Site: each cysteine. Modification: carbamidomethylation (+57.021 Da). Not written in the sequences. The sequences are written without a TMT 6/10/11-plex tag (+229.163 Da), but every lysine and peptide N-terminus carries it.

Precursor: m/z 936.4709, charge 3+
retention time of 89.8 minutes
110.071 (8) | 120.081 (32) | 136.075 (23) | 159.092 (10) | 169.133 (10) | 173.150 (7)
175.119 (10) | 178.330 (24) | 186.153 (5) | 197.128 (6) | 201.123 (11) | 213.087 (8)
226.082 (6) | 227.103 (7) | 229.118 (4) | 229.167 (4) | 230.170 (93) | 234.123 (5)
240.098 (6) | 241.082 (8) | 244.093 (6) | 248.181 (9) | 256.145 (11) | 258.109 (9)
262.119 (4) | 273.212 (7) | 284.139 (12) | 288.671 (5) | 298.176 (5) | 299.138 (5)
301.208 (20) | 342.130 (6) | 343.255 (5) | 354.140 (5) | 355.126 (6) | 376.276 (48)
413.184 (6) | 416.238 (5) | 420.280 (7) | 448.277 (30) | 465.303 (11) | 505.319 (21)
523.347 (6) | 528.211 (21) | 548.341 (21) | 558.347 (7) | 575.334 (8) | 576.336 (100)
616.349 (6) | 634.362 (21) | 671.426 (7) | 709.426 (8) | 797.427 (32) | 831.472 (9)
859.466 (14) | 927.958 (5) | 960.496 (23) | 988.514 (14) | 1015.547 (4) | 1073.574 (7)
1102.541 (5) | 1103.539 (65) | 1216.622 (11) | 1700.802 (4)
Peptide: AFQPWEDIQENFLYYEEK
Posterior probability: 99%
Formula: C127[13C]8H189N25[15N]2O38
Theoretical neutral mass: 2806.3896 Da
Explained intensity: 77%
Cleavages seen: 13 of 17
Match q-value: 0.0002
From protein: C->U-editing enzyme APOBEC-2 (APOBEC2, Q9Y235)
Residues: 201-218
Precursor neutral mass: 2806.391 Da
Order not fixed by the main ion series: P4-W5, Q9-F12
Identified fragments: [(120.081, "imm F"), (136.075, "imm Y"), (159.092, "imm W"), (201.123, "DI-CO internal"), (226.082, "EN-H2O internal"), (229.118, "DI internal"), (230.170, "whole tag"), (234.123, "NF-CO internal"), (240.098, "QE-H2O internal"), (244.093, "EN internal"), (256.145, "PW-CO internal"), (258.109, "QE internal"), (262.119, "NF internal"), (273.212, "a1+"), (284.139, "PW internal"), (301.208, "b1+"), (376.276, "y1+"), (413.184, "PWE internal"), (420.280, "a2+"), (448.277, "b2+"), (505.319, "y2+"), (528.211, "PWED internal"), (548.341, "a3+"), (576.336, "b3+"), (616.349, "y3-H2O+"), (634.362, "y3+"), (797.427, "y4+"), (831.472, "a5+"), (859.466, "b5+"), (960.496, "y5+"), (988.514, "b6+"), (1073.574, "y6+"), (1103.539, "b7+"), (1216.622, "b8+")]

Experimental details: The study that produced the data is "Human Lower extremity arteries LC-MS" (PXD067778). The sample was obtained from Homo sapiens. Sample conditions: material: lower extremity artery. The digesting enzyme was trypsin. Acquisition: HCD on TripleTOF 5600.